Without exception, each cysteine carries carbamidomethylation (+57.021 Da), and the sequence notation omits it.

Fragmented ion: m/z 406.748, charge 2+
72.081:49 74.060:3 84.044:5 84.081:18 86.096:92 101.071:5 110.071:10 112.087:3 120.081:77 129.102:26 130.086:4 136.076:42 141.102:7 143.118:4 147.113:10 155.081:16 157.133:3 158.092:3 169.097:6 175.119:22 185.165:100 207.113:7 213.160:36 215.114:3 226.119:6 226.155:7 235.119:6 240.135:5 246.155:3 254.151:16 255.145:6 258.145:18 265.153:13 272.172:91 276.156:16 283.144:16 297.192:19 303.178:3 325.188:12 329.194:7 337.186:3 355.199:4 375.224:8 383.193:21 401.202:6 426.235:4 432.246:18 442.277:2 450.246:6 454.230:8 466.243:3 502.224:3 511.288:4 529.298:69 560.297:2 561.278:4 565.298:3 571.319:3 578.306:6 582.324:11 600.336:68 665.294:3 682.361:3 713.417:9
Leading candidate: VIAPGVEK [99%]
Theoretical neutral mass: 811.4804 Da
Intensity explained: 62%
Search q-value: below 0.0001
Interpreted peaks: {"Imm-V": 72.081, "Imm-E-H2O": 84.044, "Imm-K-NH3": 84.081, "Imm-L/I": 86.096, "y1-H2O": 129.102, "y1-NH3": 130.086, "int(AP-CO)": 141.102, "y1": 147.113, "int(PG)": 155.081, "int(AP)": 169.097, "a2": 185.165, "b2": 213.160, "int(APG)": 226.119, "int(PGV)": 254.151, "y2-H2O": 258.145, "y5^2+": 265.153, "y2": 276.156, "int(APGV)": 325.188, "y3": 375.224, "int(PGVE)": 383.193, "y4": 432.246, "y5-H2O": 511.288, "y5": 529.298, "y6-H2O": 582.324, "y6": 600.336, "y7": 713.417}

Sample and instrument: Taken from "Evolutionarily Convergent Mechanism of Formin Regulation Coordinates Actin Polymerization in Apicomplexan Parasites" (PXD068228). Species sampled: Toxoplasma gondii ME49. Experimental condition: strain: ME49; extract: in-gel tryptic digest. The enzyme used for digestion was trypsin. Mass spectrometer: Orbitrap Eclipse.